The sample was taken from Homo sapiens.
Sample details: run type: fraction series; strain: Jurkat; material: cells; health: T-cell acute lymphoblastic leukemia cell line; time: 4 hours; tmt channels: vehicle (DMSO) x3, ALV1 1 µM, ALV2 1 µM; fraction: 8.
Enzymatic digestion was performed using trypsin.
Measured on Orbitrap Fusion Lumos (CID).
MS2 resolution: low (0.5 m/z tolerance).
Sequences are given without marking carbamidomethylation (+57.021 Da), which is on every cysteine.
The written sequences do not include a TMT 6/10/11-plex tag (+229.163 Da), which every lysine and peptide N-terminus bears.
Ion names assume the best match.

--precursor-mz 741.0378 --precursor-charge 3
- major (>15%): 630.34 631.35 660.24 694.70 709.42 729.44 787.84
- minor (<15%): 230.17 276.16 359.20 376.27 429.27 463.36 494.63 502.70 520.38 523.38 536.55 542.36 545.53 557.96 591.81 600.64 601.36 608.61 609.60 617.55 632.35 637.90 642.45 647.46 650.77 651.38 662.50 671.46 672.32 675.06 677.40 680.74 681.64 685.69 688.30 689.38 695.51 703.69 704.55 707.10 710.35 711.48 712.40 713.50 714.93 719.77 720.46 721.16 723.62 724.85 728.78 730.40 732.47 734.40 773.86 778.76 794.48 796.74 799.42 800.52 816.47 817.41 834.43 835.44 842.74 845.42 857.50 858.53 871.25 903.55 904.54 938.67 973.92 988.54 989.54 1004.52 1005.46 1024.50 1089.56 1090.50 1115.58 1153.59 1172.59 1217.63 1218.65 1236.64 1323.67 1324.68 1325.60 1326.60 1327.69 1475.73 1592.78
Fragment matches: 787.84 is b_13-H2O²⁺ | 630.34 is y_5 | 660.24 is b_10²⁺ | 729.44 is y_6 | 631.35 is y_5 13C | 694.70 is b_11-H2O²⁺ | 796.74 is b_13²⁺ | 816.47 is y_7 | 730.40 is y_6 13C | 903.55 is y_8 | 988.54 is b_7 | 904.54 is y_8 13C | 1004.52 is y_9 | 1089.56 is b_8 | 817.41 is y_7 13C | 1005.46 is y_9 13C | 429.27 is b_2 | 1090.50 is b_8 13C | 712.40 is y_6-NH3 | 713.50 is y_6-NH3 13C
Likeliest peptide: QALEEGMTQTSSVPQETR
Probability: 99%
PTMs: only the fixed ones
Formula: C88[13C]4H154N25[15N]O35S
Theoretical neutral mass: 2220.0895 Da
Precursor mass error: +0.9 ppm
Explained intensity: 63%
Observed mass: 2220.092 Da
Residues the ladder does not order: Q1-A2, L3-M7, P14-R18